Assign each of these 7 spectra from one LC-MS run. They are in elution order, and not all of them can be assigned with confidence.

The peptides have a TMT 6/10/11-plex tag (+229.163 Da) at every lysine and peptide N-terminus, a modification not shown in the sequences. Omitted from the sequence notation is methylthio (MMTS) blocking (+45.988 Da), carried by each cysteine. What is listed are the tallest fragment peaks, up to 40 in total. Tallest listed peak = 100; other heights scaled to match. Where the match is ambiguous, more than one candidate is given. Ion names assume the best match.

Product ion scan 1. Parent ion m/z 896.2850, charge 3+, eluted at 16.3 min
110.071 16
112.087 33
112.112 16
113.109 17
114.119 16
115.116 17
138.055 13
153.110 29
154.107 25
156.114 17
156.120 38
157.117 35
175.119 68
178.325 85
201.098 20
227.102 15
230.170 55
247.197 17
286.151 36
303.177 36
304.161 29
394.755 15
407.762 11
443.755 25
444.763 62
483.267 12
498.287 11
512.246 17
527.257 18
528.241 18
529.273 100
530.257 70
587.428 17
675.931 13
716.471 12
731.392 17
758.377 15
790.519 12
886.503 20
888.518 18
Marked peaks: no ion series assigned
Candidate peptides: no peptide assigned

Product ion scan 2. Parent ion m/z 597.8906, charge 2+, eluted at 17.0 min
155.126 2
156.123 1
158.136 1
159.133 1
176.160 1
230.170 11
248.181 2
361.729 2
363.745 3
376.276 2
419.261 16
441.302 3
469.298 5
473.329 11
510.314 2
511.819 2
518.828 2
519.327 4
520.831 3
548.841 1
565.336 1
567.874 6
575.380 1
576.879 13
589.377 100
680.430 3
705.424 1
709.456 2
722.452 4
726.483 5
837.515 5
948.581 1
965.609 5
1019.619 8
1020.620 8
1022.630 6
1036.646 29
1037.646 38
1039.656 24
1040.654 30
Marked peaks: no ion series assigned
Candidate peptides: no reliable match

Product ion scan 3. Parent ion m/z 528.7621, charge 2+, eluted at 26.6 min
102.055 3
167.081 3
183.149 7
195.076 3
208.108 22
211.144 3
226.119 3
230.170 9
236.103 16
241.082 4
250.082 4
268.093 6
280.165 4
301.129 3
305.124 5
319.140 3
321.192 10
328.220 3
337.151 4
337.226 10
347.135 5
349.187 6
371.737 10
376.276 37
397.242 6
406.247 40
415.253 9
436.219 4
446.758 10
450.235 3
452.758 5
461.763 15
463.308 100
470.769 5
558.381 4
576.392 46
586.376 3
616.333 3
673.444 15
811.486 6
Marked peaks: no ion series assigned
Candidate peptides: none found

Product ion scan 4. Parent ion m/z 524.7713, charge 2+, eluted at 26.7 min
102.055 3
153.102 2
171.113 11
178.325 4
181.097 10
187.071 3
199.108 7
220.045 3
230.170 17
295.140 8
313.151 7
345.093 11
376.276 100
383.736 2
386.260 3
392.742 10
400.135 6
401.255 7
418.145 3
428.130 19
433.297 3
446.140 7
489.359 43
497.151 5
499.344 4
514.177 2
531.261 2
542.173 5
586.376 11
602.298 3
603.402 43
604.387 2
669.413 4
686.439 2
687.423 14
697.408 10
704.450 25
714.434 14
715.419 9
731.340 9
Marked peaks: no ion series assigned
Candidate peptides: no peptide assigned

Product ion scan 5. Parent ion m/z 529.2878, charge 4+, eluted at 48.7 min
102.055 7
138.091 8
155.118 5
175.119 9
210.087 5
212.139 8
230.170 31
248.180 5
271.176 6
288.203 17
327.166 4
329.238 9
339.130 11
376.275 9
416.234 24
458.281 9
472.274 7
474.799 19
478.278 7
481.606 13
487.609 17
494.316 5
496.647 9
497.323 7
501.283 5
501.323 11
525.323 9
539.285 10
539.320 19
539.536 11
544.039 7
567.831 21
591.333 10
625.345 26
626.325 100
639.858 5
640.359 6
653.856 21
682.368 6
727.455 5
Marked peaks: no ion series assigned
Candidate peptides: no confident match

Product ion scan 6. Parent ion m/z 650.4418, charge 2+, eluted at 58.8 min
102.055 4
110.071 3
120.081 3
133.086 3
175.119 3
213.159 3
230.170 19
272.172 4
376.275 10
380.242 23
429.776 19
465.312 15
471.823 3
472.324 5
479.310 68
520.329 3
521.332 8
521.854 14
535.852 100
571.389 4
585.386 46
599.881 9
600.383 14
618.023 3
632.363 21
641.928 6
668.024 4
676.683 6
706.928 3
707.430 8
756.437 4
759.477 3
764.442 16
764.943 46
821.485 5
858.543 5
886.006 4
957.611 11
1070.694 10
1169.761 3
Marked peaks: no ion series assigned
Candidate peptides: not identified

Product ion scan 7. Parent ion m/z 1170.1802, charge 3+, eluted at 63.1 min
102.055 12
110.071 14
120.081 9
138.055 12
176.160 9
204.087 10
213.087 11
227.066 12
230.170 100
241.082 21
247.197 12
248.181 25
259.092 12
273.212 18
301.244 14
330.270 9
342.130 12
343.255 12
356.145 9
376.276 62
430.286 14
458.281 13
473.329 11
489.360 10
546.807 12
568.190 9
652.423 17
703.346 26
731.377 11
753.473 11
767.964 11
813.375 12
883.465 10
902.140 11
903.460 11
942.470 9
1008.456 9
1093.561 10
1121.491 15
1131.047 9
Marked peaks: no ion series assigned
Candidate peptides: none found

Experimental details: Species: Mus musculus. Proteins were proteolysed with trypsin. Data acquired on Orbitrap Fusion Lumos.